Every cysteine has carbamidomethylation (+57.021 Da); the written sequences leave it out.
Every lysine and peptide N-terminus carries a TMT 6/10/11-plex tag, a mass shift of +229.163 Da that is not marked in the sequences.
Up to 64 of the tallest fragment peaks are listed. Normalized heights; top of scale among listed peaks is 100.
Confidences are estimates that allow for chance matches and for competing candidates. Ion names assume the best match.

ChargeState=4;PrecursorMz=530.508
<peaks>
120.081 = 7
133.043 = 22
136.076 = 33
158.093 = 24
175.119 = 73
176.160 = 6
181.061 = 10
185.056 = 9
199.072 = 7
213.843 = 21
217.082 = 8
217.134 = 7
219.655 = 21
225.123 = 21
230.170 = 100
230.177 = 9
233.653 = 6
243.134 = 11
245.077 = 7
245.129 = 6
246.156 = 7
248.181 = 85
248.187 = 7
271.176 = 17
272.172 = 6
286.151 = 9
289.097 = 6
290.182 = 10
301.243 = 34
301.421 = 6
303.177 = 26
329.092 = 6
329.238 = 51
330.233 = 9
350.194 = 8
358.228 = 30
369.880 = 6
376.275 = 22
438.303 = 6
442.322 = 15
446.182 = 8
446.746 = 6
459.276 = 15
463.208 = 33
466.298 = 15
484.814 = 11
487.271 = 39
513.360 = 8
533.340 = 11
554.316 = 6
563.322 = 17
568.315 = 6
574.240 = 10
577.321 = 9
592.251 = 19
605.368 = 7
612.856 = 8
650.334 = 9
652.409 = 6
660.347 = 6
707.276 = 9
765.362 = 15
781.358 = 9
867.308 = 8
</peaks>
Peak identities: 175.119 is y1 | 246.156 is y2 | 303.177 is y3 | 463.208 is y4 | 592.251 is y5 | 707.276 is y6 | 867.308 is y7 | 329.238 is b1 | 466.298 is b2 | 233.653 is b2²⁺ | 577.321 is b8²⁺ | 158.093 is y1-NH3 | 286.151 is y3-NH3 | 446.182 is y4-NH3 | 574.240 is y5-H2O | 446.746 is b6-NH3²⁺ | 568.315 is b8-H2O²⁺ | 301.243 is a1 | 438.303 is a2 | 289.097 is internal CGA | 120.081 is Imm-F | 133.043 is Imm-C(cam) | 230.170 is tag ion
Peptide: VHTGERPFVCDECGAR
ID confidence: secure
PTMs: only the fixed ones | Chemical formula: C85[13C]4H140N27[15N]O28S2 | Calculated monoisotopic mass: 2117.9938 Da | Intensity explained: 46% | Bonds covered: 10 of 15 | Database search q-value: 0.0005 | Precursor neutral mass: 2118.003 Da

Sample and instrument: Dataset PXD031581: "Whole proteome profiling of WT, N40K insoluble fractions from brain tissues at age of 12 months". Derived from Mus musculus. Insoluble proteome of hippocampus from 12-month-old wild-type and N40K transgenic mice (splicing-related Alzheimer's disease model) was profiled to find protein changes in insoluble fractions. Samples were TMT-multiplexed and fractionated by basic pH reverse-phase chromatography before LC-MS/MS. Sample details: run type: fraction series; material: hippocampus; time: 12 months of age; extract: RIPA-insoluble fraction (8 M urea, 2% SDS); tmt mix: wild type and N40K transgenic; fraction: 33. Digested with trypsin. Run on Q Exactive HF, fragmented with HCD.